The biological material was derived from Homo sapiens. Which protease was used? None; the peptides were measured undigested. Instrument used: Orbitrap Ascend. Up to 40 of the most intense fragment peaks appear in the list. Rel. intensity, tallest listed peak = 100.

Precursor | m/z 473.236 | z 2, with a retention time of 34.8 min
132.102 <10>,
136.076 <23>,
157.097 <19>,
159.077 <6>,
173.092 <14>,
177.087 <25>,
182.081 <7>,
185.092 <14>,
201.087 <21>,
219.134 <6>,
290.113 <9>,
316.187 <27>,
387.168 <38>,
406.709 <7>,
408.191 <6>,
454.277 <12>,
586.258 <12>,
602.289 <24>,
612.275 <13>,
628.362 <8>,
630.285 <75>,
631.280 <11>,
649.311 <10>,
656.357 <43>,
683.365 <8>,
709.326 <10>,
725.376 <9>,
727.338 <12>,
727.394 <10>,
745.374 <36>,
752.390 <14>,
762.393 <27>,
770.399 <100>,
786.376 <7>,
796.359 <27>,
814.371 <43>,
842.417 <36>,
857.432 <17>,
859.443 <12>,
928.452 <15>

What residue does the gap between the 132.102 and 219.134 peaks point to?
The spacing comes out at 87.032. That corresponds to serine (S), residue mass 87.032.

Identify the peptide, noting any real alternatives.
AEDRGTPSL (0.99)

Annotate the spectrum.
132.10 [y1]; 173.09 [a2]; 201.09 [b2]; 219.13 [y2]; 316.19 [y3]; 602.29 [a6]; 612.28 [b6-18]; 630.29 [b6]; 709.33 [b7-18]; 727.34 [b7]; 786.38 [a8]; 796.36 [b8-18]; 814.37 [b8]
Probable co-eluting peptide: SPLRMANSA/2 at m/z 473.74, with 177.09 [y2]; 185.09 [b2]; 454.28 [b4]; 649.31 [y6]; 656.36 [b6]; 762.39 [y7]; 770.40 [b7]; 857.43 [b8]; 859.44 [y8]